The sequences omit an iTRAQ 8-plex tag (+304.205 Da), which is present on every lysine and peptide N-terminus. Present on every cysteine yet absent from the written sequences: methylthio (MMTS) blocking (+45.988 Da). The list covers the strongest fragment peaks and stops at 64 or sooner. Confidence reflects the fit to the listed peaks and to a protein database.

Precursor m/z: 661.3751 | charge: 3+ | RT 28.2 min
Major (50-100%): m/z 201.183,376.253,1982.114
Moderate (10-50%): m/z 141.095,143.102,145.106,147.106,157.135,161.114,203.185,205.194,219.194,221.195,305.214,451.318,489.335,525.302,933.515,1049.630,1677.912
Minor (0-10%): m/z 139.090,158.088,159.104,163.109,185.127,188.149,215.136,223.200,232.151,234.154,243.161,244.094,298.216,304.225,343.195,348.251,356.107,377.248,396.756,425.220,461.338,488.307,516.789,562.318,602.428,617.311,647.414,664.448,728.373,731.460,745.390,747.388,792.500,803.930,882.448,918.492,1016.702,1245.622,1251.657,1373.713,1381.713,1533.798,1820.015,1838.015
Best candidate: AIIESDQEQGRK, very high, 99%
Modifications: only the fixed ones | Molecular formula: C70[13C]14H144N24[15N]2O28 | Theoretical neutral mass: 1981.1054 Da | Error: -1.0 ppm | Matched intensity: 42% | Backbone bonds with an ion: 8 of 11 | Protein: Secernin-1 (SCRN1, Q12765) | Observed mass: 1981.103 Da | Residues whose order the peaks leave open: S5-D6, Q7-E8, G10-R11
Labelled peaks: 1982.114 = precursor, 376.253 = b1, 489.335 = b2, 451.318 = y1, 525.302 = y6 2+, 305.214 = tag ion, 933.515 = b6, 803.930 = y11 2+, 747.388 = y10 2+, 461.338 = a2, 348.251 = a1, 792.500 = y4, 1251.657 = y8, 731.460 = b4, 602.428 = b3, 396.756 = y4 2+, 647.414 = y3-NH3, 664.448 = y3, 516.789 = y6-NH3 2+

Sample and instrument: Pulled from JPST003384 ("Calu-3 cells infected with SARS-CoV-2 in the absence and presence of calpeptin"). The sample is from Homo sapiens. Experimental condition: strain: Calu-3; material: cells. Proteolysis was carried out with trypsin. For these measurements the instrument was TripleTOF 5600.